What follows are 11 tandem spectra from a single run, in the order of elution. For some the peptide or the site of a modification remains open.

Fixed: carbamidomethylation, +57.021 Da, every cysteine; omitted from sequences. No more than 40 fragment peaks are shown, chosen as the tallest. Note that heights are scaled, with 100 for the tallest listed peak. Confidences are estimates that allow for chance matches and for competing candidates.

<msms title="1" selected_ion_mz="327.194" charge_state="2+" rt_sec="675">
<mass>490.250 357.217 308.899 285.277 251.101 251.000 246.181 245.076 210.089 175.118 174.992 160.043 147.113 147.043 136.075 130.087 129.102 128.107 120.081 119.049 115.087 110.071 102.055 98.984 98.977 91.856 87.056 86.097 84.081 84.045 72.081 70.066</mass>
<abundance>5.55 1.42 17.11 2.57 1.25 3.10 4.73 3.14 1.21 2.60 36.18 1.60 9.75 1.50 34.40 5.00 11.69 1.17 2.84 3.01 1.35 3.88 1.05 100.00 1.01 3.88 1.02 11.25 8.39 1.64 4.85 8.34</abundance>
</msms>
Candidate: no confident match

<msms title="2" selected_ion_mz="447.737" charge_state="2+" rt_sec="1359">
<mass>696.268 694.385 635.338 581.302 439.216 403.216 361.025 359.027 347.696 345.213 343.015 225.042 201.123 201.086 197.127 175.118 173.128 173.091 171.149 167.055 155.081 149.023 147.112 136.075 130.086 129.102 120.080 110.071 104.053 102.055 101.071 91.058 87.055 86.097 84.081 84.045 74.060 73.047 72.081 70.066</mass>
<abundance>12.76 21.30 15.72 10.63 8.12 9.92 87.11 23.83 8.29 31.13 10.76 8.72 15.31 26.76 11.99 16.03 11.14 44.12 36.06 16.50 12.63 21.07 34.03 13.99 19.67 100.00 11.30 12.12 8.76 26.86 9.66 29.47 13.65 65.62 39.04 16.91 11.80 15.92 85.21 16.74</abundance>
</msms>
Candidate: AELDRYK
Estimated probability: 55%
Fragment ions:
ion	m/z
imm E-H2O	84.045
imm K-NH3	84.081
imm L/I	86.097
imm E	102.055
y1-H2O	129.102
y1-NH3	130.086
imm Y	136.075
y1	147.112
a2	173.091
b2	201.086
y5 2+	347.696
y6-H2O 2+	403.216
y4	581.302
y5	694.385

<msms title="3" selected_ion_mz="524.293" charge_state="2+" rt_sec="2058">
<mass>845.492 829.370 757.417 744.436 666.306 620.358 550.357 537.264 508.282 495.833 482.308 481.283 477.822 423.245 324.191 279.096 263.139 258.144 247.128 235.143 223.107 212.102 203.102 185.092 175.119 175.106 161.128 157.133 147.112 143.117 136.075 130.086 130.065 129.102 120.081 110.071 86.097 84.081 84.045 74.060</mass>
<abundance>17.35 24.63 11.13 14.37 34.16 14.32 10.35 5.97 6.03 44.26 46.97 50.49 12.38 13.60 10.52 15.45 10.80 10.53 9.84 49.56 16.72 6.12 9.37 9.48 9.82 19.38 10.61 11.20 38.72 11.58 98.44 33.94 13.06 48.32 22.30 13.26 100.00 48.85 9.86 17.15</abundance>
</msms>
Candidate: unassigned

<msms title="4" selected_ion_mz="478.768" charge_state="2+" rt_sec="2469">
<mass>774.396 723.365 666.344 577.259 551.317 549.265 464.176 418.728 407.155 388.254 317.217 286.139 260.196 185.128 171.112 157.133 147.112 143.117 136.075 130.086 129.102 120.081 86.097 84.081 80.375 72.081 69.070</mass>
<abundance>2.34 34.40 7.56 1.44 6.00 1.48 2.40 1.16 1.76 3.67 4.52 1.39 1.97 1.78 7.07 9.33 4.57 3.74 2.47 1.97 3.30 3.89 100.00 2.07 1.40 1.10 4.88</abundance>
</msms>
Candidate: no confident match

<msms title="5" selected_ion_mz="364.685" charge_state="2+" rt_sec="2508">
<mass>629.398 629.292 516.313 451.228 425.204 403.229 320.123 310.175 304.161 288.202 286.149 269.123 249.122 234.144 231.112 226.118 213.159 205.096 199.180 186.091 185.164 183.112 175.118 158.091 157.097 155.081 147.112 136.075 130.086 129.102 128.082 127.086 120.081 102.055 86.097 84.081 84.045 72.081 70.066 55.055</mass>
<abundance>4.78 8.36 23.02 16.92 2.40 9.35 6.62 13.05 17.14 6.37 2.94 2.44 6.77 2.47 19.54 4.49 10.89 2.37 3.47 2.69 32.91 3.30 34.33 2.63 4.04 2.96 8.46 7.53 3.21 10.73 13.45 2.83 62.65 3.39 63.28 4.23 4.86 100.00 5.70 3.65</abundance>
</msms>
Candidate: unassigned

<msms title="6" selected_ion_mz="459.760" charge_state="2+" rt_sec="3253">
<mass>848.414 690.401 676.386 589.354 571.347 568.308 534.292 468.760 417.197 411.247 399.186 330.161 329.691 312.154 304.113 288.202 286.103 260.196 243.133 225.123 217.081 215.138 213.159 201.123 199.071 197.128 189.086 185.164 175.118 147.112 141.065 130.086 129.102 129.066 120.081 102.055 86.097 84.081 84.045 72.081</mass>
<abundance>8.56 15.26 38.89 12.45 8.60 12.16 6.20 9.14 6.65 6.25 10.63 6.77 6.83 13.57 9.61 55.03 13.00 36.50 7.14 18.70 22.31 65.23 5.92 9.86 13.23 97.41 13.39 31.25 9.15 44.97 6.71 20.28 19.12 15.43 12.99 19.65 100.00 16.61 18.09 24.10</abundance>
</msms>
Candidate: ELSESILK
Estimated probability: 60%
Fragment ions:
ion	m/z
imm E-H2O	84.045
imm K-NH3	84.081
imm L/I	86.097
a1	102.055
y1-H2O	129.102
y1-NH3	130.086
y1	147.112
internal SE-CO	189.086
internal SE-H2O	199.071
internal LS	201.123
a2	215.138
internal SE	217.081
b2-H2O	225.123
b2	243.133
y2	260.196
internal SES-H2O	286.103
internal SES	304.113
b3-H2O	312.154
y6-H2O 2+	329.691
b3	330.161
internal LSES	417.197
y5-H2O	571.347
y5	589.354
y6	676.386

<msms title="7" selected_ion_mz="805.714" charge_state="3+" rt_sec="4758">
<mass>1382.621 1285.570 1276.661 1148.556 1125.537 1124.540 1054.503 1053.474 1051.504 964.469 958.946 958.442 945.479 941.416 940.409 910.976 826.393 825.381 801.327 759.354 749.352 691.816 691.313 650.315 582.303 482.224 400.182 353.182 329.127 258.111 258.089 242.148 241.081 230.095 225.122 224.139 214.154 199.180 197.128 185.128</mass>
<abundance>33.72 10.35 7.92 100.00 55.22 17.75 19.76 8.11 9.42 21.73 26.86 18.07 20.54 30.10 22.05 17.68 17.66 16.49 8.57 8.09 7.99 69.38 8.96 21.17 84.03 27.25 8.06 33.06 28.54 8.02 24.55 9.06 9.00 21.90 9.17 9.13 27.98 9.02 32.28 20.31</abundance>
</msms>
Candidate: unidentified

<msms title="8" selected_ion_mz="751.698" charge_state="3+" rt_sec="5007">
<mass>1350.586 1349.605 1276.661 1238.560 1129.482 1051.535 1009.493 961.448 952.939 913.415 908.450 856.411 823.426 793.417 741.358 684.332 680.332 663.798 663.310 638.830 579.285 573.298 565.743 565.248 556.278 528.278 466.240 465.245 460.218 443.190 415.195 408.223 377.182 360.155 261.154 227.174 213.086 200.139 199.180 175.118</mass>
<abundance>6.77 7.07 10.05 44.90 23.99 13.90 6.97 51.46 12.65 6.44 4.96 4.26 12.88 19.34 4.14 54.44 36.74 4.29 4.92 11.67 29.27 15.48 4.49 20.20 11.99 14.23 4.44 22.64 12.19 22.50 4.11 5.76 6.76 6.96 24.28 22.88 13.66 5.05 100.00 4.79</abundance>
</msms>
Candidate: not identified

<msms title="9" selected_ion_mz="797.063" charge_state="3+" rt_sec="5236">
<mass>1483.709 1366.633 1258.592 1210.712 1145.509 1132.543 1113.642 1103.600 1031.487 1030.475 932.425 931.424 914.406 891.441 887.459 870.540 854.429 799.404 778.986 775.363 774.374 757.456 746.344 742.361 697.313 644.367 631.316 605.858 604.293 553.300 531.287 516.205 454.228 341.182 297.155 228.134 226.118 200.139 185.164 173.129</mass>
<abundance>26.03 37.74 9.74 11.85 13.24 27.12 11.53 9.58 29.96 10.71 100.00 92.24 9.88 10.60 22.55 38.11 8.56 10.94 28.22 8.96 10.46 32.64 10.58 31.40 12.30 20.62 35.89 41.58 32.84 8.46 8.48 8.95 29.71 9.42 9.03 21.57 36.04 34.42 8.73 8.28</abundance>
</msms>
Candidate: no peptide assigned

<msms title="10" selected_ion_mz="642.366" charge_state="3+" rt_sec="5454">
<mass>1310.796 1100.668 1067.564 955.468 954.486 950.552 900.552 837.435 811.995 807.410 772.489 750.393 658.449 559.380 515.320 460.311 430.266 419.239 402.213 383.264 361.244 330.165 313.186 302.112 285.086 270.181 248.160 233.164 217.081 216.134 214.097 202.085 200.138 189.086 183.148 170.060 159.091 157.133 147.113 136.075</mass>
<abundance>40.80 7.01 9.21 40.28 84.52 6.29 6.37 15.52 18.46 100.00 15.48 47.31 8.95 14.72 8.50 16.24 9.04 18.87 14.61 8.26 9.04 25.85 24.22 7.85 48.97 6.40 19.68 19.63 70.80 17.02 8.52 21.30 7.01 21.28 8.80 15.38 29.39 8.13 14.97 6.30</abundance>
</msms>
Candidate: unknown
Seems to contain ions of: SEIFGPSFPFR, charge 2, m/z 642.32; its peaks: b2 217.081, b3 330.165, y3 419.239, y6 750.393, y7 807.410, y8 954.486, y9 1067.564

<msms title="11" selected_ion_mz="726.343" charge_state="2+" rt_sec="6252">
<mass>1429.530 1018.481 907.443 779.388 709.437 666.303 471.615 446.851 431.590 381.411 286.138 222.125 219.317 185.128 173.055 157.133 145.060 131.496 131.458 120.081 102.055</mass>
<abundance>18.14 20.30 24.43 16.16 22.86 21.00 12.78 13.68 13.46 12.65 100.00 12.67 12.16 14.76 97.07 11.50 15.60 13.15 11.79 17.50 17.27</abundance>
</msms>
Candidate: no confident match

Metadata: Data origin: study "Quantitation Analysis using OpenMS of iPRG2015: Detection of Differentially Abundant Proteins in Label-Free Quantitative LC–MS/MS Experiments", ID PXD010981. In terms of species, the sample is from Saccharomyces cerevisiae. Benchmark study testing how statistical analysis affects the detection of differentially abundant proteins in label-free LC-MS/MS. Four samples with a constant yeast tryptic digest background were spiked with six proteins at different known amounts, and each sample was analysed in three acquisitions. This project holds the OpenMS analysis exported to mzTab. Conditions of this sample: strain: S288c (ATCC 204508); material: tryptic digest of whole cells with spiked-in protein digests; spike-in mixture: sample 1. Digestion enzyme: trypsin. Instrument = Q Exactive; fragmentation = HCD.